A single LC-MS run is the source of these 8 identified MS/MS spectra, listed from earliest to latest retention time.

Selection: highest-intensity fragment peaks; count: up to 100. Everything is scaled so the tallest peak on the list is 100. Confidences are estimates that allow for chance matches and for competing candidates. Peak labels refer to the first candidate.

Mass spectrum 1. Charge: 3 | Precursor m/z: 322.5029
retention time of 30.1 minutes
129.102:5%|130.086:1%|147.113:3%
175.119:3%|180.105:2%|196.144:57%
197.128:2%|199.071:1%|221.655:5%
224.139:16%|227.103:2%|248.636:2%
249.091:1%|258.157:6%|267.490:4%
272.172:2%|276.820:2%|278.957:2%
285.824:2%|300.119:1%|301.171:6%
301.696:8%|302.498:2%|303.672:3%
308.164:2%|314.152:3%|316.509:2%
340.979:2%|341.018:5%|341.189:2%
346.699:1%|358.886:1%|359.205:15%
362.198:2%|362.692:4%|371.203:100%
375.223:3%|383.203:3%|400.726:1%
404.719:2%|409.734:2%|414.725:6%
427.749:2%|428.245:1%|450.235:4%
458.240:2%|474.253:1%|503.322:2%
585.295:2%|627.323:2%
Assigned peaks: y1 +K = 147.113; y3 +VE = 375.223; y4 +K = 503.322; y5++ +V = 301.696; y6++ +D = 359.205; y7++ +T = 409.734; b2 +M[Oxidation]T = 249.091; y1-H2O = 129.102; y1-NH3 = 130.086; y7-H2O++ = 400.726; b3-CH4SO = 300.119; p-CH4SO+++ = 301.171
ID: M[Oxidation]TDVKVEK, 90%
Formula: C40H72N10O15S | Theoretical neutral mass: 964.4899 Da | Precursor mass error: -3.2 ppm | Backbone bonds with an ion: 6 of 7 | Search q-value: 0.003 | Residues whose order the peaks leave open: V6-E7

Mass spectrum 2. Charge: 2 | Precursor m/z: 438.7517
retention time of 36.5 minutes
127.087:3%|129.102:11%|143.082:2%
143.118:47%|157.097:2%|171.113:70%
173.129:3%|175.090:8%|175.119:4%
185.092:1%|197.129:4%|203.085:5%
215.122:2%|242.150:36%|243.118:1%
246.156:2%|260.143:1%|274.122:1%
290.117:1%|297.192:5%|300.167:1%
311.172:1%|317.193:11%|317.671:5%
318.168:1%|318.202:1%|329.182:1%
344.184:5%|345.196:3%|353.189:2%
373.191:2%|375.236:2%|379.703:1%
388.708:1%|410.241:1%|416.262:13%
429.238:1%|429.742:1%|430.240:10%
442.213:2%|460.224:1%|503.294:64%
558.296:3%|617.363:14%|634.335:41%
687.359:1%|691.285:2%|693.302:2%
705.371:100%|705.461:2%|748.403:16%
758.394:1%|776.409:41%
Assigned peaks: y1 +R = 175.119; y3 +LS = 375.236; y5 +LE = 617.363; y6 +M = 748.403; b2 +KM = 260.143; b2-NH3 = 243.118; p-NH3++ = 430.240
ID: KMLELSR, 90%
Formula: C37H69N11O11S | Theoretical neutral mass: 875.4899 Da | Precursor mass error: -1.2 ppm | Backbone bonds with an ion: 4 of 6 | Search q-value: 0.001 | Residues whose order the peaks leave open: L3-E4, L5-S6
Likely also present: VAAMSVAAR/2 at m/z 438.24, with b2 = 171.113; b3 = 242.150; y2 = 246.156; y3 = 317.193; b4 = 373.191; y4 = 416.262; b5 = 460.224; y5 = 503.294; y6 = 634.335; y7 = 705.371; y8 = 776.409

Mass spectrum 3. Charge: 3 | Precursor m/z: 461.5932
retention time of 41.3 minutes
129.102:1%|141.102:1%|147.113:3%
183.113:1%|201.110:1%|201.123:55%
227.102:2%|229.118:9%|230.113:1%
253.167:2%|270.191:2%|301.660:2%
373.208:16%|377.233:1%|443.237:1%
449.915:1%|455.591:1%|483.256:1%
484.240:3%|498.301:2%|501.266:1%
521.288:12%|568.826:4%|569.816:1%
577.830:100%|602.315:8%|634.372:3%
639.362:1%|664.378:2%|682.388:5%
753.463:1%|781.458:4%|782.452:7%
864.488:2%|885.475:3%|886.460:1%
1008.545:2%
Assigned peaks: y1 +K = 147.113; y3 +PE = 373.208; y4 +Q = 501.266; y5 +T = 602.315; y5++ = 301.660; y8 +PSV = 885.475; y8++ = 443.237; y9++ +R = 521.288; y10++ +I = 577.830; y11++ +L = 634.372; b2 +DL = 229.118; b4 +IR = 498.301; b6 +PS = 682.388; b7 +V = 781.458; y1-H2O = 129.102; y4-H2O = 483.256; y4-NH3 = 484.240; y10-H2O++ = 568.826; b6-H2O = 664.378; b8-H2O = 864.488; a2 = 201.123; a7 = 753.463; p-H2O+++ = 455.591; internal PE = 227.102; internal TQ = 230.113; internal IR = 270.191
ID: DLIRPSVTQPEK, 99%
Formula: C60H103N17O20 | Theoretical neutral mass: 1381.7565 Da | Precursor mass error: +0.9 ppm | Backbone bonds with an ion: 9 of 11 | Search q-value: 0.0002 | Residues whose order the peaks leave open: P5-S6, P10-E11

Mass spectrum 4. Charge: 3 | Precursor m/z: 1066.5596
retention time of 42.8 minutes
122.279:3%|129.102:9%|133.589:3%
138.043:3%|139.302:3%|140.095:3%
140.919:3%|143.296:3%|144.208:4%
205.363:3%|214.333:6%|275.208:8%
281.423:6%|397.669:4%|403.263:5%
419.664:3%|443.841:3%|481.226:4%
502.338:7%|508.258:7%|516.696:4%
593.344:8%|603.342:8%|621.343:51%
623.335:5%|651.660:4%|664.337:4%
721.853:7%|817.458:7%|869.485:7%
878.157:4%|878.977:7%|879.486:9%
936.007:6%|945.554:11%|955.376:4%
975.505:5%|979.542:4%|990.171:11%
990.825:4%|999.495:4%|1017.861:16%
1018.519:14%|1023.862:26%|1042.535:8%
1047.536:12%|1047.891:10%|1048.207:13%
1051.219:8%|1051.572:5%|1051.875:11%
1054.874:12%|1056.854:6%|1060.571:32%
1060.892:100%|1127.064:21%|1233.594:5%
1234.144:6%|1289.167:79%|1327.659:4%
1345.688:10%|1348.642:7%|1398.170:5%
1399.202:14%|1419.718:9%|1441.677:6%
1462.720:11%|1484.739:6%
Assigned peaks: y2 +KK = 275.208; y3 +Q = 403.263; y4 +V = 502.338; y7 +HTE = 869.485; y11 = 1327.659; y11++ = 664.337; y12 +N = 1441.677; y20++ = 1127.064; y23++ +PVK = 1289.167; y24++ +L = 1345.688; y26++ +MF = 1484.739; y26+++ = 990.171; y27+++ +T = 1023.862; b4 = 508.258; b5 +L = 621.343; b7 +PV = 817.458; b8 +K = 945.554; b16++ = 878.977; b17++ +N = 936.007; b18++ +S = 979.542; y1-H2O = 129.102; b5-H2O = 603.342; a5 = 593.344; p-H2O+++ = 1060.571; p-NH3+++ = 1060.892; b16++ M+1 = 879.486
ID: KTMFLPVKPLESNSALNSQNEHTEVQKK, 90%
Formula: C139H229N39O45S | Theoretical neutral mass: 3196.6550 Da | Precursor mass error: +0.6 ppm | Backbone bonds with an ion: 13 of 27 | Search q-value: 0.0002 | Residues whose order the peaks leave open: M3-F4, P6-V7, P9-L16, Q19-E21, H22-E24

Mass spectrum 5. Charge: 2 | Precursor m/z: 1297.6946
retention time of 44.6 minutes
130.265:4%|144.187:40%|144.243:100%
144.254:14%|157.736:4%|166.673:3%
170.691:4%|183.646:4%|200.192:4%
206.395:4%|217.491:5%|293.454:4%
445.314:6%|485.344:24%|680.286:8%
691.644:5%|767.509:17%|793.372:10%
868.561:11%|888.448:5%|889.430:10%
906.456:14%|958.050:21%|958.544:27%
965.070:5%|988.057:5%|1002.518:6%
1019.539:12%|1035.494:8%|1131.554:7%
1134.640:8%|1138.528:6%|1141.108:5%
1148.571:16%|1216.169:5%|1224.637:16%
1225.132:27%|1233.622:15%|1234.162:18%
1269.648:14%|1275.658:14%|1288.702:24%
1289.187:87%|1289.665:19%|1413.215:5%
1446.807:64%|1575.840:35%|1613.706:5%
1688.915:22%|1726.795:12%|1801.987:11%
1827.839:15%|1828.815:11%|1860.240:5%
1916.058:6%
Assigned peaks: y4 = 485.344; y7 +PGK = 767.509; y8 +T = 868.561; y13 = 1446.807; y14 +E = 1575.840; y15 +I = 1688.915; y16 +L = 1801.987; y17++ +L = 958.050; b6 = 680.286; b7 +L = 793.372; b8 +L = 906.456; b9 +I = 1019.539; b10 +E = 1148.571; b15 = 1726.795; b22++ = 1224.637; b8-H2O = 888.448; b8-NH3 = 889.430; b9-NH3 = 1002.518; b10-NH3 = 1131.554; p-H2O++ = 1288.702; p-NH3++ = 1289.187; y17++ M+1 = 958.544; b22++ M+1 = 1225.132
ID: LNSSYDLLIEPQSHETPGKPLKK, 90%
Formula: C116H188N30O37 | Theoretical neutral mass: 2593.3752 Da | Precursor mass error: -0.2 ppm | Backbone bonds with an ion: 9 of 22 | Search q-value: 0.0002 | Residues whose order the peaks leave open: L1-D6, P11-E15, P17-K19, P20-K22

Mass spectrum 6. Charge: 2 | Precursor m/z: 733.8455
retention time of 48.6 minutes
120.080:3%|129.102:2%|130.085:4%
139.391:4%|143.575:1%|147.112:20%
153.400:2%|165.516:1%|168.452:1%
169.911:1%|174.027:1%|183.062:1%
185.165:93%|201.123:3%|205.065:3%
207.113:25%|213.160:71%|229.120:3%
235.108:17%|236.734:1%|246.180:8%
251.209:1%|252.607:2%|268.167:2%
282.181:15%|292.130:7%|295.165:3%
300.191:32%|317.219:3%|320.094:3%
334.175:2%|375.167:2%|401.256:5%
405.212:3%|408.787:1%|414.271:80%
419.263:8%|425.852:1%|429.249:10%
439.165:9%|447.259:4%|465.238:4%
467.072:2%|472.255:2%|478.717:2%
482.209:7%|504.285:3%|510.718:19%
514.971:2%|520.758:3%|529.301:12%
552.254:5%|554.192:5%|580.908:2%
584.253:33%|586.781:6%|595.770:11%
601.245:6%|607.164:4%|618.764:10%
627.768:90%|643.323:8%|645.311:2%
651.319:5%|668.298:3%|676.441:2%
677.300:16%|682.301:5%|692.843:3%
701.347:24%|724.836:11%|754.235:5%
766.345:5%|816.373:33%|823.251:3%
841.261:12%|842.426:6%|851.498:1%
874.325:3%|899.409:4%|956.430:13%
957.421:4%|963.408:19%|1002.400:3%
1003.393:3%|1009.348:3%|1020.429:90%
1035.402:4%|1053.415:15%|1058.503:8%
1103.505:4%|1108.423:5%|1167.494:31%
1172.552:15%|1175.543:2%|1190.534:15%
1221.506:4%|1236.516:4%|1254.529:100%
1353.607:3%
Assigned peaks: y1 +K = 147.112; y2 +V = 246.180; y3 +A = 317.219; y4 +P = 414.271; y5 +D = 529.301; y7 +GD = 701.347; y8 +D = 816.373; y9 +M[Oxidation] = 963.408; y9++ = 482.209; y10 +G = 1020.429; y10++ = 510.718; y11 +F = 1167.494; y11++ = 584.253; y12 +S = 1254.529; y12++ = 627.768; y13 +V = 1353.607; y13++ = 677.300; b2 +LV = 213.160; b3 +S = 300.191; b4 +F = 447.259; b5 +G = 504.285; b6 +M[Oxidation] = 651.319; b7 +D = 766.345; b10 +GDD = 1053.415; b12 +PA = 1221.506; y1-H2O = 129.102; y1-NH3 = 130.085; y9-CH4SO = 899.409; y10-CH4SO = 956.430; y10-NH3 = 1003.393; y10-CH4SO++ = 478.717; y11-CH4SO = 1103.505; y11-CH4SO++ = 552.254; y12-CH4SO = 1190.534; y12-H2O = 1236.516; y12-CH4SO++ = 595.770; y12-H2O++ = 618.764; y13-H2O++ = 668.298; b3-H2O = 282.181; b4-H2O = 429.249; b10-H2O = 1035.402; a2 = 185.165; a4 = 419.263; p-H2O++ = 724.836; internal GM[Oxidation] = 205.065; internal SF-CO = 207.113; internal SF = 235.108; internal PAV = 268.167; internal SFG = 292.130; internal VSF = 334.175; internal SFGM[Oxidation] = 439.165; imm. F = 120.080
ID: LVSFGM[Oxidation]DGDDPAVK, 99%
Formula: C63H99N15O23S | Theoretical neutral mass: 1465.6759 Da | Precursor mass error: +0.4 ppm | Backbone bonds with an ion: 12 of 13 | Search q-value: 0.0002 | Residues whose order the peaks leave open: G8-D9

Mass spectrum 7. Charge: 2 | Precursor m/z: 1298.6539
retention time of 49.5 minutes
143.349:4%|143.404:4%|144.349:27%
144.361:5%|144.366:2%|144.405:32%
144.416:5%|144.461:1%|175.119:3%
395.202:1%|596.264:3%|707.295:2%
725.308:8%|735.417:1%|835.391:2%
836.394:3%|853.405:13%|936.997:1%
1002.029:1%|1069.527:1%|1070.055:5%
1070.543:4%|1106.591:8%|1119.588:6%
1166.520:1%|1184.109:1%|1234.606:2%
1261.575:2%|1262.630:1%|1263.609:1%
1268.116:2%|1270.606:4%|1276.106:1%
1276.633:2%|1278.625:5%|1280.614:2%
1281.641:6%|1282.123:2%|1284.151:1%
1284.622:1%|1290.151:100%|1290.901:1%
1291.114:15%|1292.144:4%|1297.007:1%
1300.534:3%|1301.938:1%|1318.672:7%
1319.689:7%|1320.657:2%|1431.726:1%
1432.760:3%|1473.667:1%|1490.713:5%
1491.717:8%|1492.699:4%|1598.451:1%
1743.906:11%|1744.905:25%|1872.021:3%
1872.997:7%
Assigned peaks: y1 +R = 175.119; y6 = 735.417; y10 = 1106.591; y12 +PD = 1318.672; y16 = 1743.906; y17 +K = 1872.021; b5 = 596.264; b6 +E = 725.308; b7 +K = 853.405; b11 = 1278.625; b13 +PD = 1490.713; b6-H2O = 707.295; b7-H2O = 835.391; b13-NH3 = 1473.667; p-NH3++ = 1290.151; internal HEK = 395.202; b13 M+1 = 1491.717
ID: ETEVHEKPSQLPDSGLNYGLNIR, 90%
Formula: C112H178N32O39 | Theoretical neutral mass: 2595.2929 Da | Precursor mass error: +0.1 ppm | Backbone bonds with an ion: 7 of 22 | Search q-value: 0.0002 | Residues whose order the peaks leave open: E1-H5, P8-L11, P12-D13, S14-N17, Y18-I22

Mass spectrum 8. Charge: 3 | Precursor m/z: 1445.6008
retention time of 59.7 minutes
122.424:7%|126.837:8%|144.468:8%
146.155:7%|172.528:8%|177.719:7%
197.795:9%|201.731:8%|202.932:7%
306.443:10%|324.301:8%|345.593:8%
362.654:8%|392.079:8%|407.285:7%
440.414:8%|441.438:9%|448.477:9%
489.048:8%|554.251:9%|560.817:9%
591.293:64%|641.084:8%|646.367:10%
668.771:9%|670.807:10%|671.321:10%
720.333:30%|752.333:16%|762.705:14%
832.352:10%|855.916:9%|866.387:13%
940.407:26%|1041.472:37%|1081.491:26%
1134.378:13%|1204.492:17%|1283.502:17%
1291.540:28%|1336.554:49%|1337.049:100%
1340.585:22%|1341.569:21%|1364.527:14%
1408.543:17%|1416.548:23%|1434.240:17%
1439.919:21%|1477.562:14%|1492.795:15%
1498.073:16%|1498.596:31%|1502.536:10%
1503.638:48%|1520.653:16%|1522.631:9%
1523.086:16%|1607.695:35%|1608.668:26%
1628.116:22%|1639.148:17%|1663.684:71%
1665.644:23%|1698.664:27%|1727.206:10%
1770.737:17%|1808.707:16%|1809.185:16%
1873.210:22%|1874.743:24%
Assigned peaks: y5 = 591.293; y6 +E = 720.333; y8 +GY = 940.407; y9 +T = 1041.472; y11 +SY = 1291.540; y13 +TQ = 1520.653; y14 +S = 1607.695; y15 +Y = 1770.737; y24++ = 1336.554; y25++ +C[Carbamidomethyl] = 1416.548; b10 = 1081.491; b12 +C[Carbamidomethyl]V = 1340.585; b12++ = 670.807; b13 +Y = 1503.638; b13++ = 752.333; b14 +C[Carbamidomethyl] = 1663.684; b14++ = 832.352; b17 +PGG = 1874.743; b24++ = 1364.527; b27++ +STQ = 1522.631; y7-NH3 = 866.387; b29-NH3++ = 1639.148; p-NH3+++ = 1439.919; y24++ M+1 = 1337.049
ID: C[Carbamidomethyl]PHIAMTGNVC[Carbamidomethyl]VYC[Carbamidomethyl]PGGPDSDFEYSTQSYTGYEPTSMR, 90%
Formula: C184H268N48O64S5 | Theoretical neutral mass: 4333.7796 Da | Precursor mass error: +0.2 ppm | Backbone bonds with an ion: 13 of 37 | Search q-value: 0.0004 | Residues whose order the peaks leave open: C1-V10, C11-V12, P15-G17, P18-E23, T26-Q27, S28-Y29, G31-Y32, P34-R38

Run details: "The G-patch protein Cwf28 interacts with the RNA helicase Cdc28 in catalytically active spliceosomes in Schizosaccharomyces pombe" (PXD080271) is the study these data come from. Species of origin: Schizosaccharomyces pombe. Sample conditions: strain: h- cwf28-TAP::KanMX4; genotype: Cwf28 C-terminally TAP-tagged; material: tandem affinity purification eluate from cells; treatment: bait: Cwf28-TAP; medium: YE + 5S, 32 °C; extract: tandem affinity purification, tryptic digest. The proteins were cleaved with trypsin. These are HCD spectra acquired on LTQ Orbitrap Elite.